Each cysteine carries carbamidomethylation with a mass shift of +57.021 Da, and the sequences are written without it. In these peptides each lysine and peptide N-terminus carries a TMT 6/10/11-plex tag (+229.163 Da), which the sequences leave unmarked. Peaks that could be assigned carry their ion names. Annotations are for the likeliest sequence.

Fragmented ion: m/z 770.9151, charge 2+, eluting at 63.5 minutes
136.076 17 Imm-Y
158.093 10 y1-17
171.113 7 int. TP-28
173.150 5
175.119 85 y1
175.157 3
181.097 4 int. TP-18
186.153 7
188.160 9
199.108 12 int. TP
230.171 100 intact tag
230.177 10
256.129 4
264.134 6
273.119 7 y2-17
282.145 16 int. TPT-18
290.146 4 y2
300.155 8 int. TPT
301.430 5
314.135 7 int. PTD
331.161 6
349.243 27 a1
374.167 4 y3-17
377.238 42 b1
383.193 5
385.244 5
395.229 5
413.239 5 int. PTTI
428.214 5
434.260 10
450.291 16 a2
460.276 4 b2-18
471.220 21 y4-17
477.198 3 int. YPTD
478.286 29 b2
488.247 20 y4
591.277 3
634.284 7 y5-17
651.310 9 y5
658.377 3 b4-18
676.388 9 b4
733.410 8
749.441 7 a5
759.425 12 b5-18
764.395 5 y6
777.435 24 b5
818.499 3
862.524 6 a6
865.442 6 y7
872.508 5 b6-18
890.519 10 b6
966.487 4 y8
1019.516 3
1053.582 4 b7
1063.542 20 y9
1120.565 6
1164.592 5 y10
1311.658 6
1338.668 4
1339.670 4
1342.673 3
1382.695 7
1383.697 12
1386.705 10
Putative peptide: FTPTTIYPTDR
Certainty: 99%
Calculated monoisotopic mass: 1539.8136 Da
Precursor mass error: +1.3 ppm
Share of listed intensity explained: 79%
Bonds covered: 9 of 10
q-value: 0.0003
Neutral mass: 1539.816 Da
Stretches of unproven order: P8-T9

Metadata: Material from Mus musculus was analysed. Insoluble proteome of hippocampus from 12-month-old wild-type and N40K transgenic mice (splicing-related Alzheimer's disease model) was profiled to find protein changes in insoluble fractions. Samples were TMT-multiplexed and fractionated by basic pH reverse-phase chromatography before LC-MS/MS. The sample: run type: fraction series; material: hippocampus; time: 12 months of age; extract: RIPA-insoluble fraction (8 M urea, 2% SDS); tmt mix: wild type and N40K transgenic; fraction: 15. Proteolysis: trypsin. The instrument was Q Exactive HF, and the fragmentation method was HCD.